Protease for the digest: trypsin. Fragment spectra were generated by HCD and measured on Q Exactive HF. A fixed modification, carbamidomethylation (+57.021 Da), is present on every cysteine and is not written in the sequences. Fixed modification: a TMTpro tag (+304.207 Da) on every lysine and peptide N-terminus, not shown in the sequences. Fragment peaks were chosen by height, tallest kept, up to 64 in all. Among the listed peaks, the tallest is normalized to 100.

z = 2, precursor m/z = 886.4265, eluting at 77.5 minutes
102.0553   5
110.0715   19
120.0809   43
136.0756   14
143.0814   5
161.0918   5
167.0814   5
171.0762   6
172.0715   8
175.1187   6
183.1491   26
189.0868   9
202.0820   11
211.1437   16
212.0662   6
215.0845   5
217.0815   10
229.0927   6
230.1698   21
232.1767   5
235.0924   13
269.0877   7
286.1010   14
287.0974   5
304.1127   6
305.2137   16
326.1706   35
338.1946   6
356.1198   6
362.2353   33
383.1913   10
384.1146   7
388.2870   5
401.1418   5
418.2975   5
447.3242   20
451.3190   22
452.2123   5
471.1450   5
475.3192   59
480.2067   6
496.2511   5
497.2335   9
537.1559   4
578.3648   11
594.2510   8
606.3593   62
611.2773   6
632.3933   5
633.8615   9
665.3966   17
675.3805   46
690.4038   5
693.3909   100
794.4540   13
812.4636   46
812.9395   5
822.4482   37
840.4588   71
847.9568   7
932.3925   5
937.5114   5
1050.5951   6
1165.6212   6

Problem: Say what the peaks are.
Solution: 235.0924 [y2 +TD]; 932.3925 [y9]; 362.2353 [b1 +G]; 475.3192 [b2 +L]; 606.3593 [b3 +M]; 693.3909 [b4 +S]; 840.4588 [b5 +F]; 937.5114 [b6 +P]; 1050.5951 [b7 +L]; 1165.6212 [b8 +D]; 217.0815 [y2-H2O]; 304.1127 [y3-H2O]; 675.3805 [b4-H2O]; 822.4482 [b5-H2O]; 447.3242 [a2]; 578.3648 [a3]; 665.3966 [a4]; 812.4636 [a5]; 161.0918 [ST-CO internal]; 171.0762 [ST-H2O internal]; 172.0715 [GN internal]; 183.1491 [PL-CO internal]; 189.0868 [ST internal]; 202.0820 [NS internal]; 211.1437 [PL internal]; 229.0927 [NN internal]; 287.0974 [DGN internal]; 326.1706 [PLD internal]; 383.1913 [PLDG internal]; 401.1418 [DGNN internal]; 497.2335 [PLDGN internal]; 611.2773 [PLDGNN internal]; 120.0809 [F immonium]; 305.2137 [intact tag]

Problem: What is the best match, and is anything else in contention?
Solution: GLMSFPLDGNNSTD, probability 0.99

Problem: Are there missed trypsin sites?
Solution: It has none.